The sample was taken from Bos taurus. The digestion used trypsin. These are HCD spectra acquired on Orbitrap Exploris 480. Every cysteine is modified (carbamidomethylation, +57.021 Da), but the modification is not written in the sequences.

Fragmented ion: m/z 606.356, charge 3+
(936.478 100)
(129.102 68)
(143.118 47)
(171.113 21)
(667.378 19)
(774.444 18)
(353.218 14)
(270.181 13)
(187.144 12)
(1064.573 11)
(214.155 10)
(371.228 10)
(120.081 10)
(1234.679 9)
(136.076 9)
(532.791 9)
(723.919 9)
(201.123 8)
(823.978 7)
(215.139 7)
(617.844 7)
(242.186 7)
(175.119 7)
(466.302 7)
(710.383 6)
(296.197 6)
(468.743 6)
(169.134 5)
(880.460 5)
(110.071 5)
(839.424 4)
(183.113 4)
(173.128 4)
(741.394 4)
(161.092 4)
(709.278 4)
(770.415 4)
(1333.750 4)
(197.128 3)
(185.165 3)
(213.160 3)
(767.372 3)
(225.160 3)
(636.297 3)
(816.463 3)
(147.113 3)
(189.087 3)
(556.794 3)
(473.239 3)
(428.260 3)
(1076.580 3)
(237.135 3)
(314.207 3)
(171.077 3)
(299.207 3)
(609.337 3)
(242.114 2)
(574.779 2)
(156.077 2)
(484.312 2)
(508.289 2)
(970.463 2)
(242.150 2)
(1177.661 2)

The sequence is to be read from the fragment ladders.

Precursor m/z = 606.356, charge = 3+, neutral mass = 1816.046 Da.

Series: y; read from: C-terminus; start: water plus a proton (19.018):
y1 175.119: +156.101 = R
y ion 508.289: +333.170 = a gap, left open
y ion 609.337: +101.048 = T
y ion 710.383: +101.046 = T
y ion 839.424: +129.041 = E
y ion 936.478: +97.054 = P
y ion 1064.573: +128.095 = K
y ion 1177.661: +113.088 = L/I
y ion 1234.679: +57.018 = G
y ion 1333.750: +99.071 = V
Final y -> MH+: 483.30 = a gap, left open

b ions read from the N-terminal end; the starting point is a proton (1.007):
b2 171.113: +170.106 = possibly A + V, or G + L/I (order not shown)
b3 270.181: +99.068 = V
b4 371.228: +101.047 = T
b5 484.312: +113.084 = L/I

Together the steps give (170.106 Da)VTLVGLKPETT(333.170 Da)R, with each open stretch written as its mass. L stands for leucine or isoleucine, which have the same mass.

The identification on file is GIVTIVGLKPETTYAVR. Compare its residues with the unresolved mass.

Gap 170.106 -> GI (170.106)
Gap 333.170 -> YAV (333.169)
Its calculated mass is 1816.046 Da, and the precursor gives 1816.046.

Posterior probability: 99%
What each peak is: 136.076 imm. Y | 143.118 a(2) | 171.113 b(2) | 173.128 internal VT-CO | 175.119 y(1) | 183.113 internal VT-H2O | 185.165 internal IV-CO | 187.144 internal TI-CO | 197.128 internal TI-H2O | 201.123 internal VT | 213.160 internal IV | 215.139 internal TI | 242.186 a(3) | 270.181 b(3) | 296.197 internal IVT-H2O | 299.207 internal GLK | 314.207 internal IVT | 353.218 b(4)-H2O | 371.228 b(4) | 466.302 b(5)-H2O | 468.743 y(8)^2 | 484.312 b(5) | 508.289 y(4) | 532.791 y(9)^2 | 609.337 y(5) | 617.844 y(11)^2 | 667.378 y(12)^2 | 710.383 y(6) | 723.919 y(13)^2 | 774.444 y(14)^2 | 823.978 y(15)^2 | 839.424 y(7) | 936.478 y(8) | 1064.573 y(9) | 1177.661 y(10) | 1234.679 y(11) | 1333.750 y(12)